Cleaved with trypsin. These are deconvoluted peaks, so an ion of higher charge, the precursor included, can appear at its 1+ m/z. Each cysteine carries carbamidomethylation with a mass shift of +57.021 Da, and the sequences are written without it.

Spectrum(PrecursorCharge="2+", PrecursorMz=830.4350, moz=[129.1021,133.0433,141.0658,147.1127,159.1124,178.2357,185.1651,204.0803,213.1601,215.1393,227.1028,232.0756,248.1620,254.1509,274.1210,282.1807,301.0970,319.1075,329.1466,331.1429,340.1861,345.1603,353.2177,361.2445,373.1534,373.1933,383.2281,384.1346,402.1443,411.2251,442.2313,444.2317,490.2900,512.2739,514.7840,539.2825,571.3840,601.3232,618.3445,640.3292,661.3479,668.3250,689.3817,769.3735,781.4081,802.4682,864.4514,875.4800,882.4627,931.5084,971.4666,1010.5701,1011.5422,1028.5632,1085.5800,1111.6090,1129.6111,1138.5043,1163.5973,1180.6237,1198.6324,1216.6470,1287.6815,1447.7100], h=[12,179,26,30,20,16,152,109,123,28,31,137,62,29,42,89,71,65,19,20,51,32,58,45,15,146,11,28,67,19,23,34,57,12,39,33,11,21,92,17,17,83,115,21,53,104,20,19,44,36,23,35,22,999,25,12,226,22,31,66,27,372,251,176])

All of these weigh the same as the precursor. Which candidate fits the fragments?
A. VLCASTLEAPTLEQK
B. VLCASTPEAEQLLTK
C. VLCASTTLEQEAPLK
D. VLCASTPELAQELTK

Final answer: D, VLCASTPELAQELTK. Per candidate, the matched b and y ions number 11 for A, 14 for B, 10 for C and 17 for D.

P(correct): 0.99
Explained peaks: 147.1127 -> y1 | 248.1620 -> y2 | 361.2445 -> y3 | 490.2900 -> y4 | 618.3445 -> y5 | 689.3817 -> y6 | 802.4682 -> y7 | 931.5084 -> y8 | 1028.5632 -> y9 | 514.7840 -> y9++ | 1129.6111 -> y10 | 1216.6470 -> y11 | 1287.6815 -> y12 | 1447.7100 -> y13 | 213.1601 -> b2 | 373.1933 -> b3 | 444.2317 -> b4 | 129.1021 -> y1-H2O | 601.3232 -> y5-NH3 | 1011.5422 -> y9-NH3 | 1111.6090 -> y10-H2O | 1198.6324 -> y11-H2O | 185.1651 -> a2 | 204.0803 -> CA-CO internal | 215.1393 -> LT internal | 227.1028 -> PE internal | 232.0756 -> CA internal | 274.1210 -> LC internal | 301.0970 -> CAS-H2O internal | 319.1075 -> CAS internal | 329.1466 -> AQE internal | 340.1861 -> PEL internal | 345.1603 -> LCA internal | 411.2251 -> PELA internal | 442.2313 -> ELAQ internal | 539.2825 -> PELAQ internal | 668.3250 -> PELAQE internal | 133.0433 -> imm(C(cam))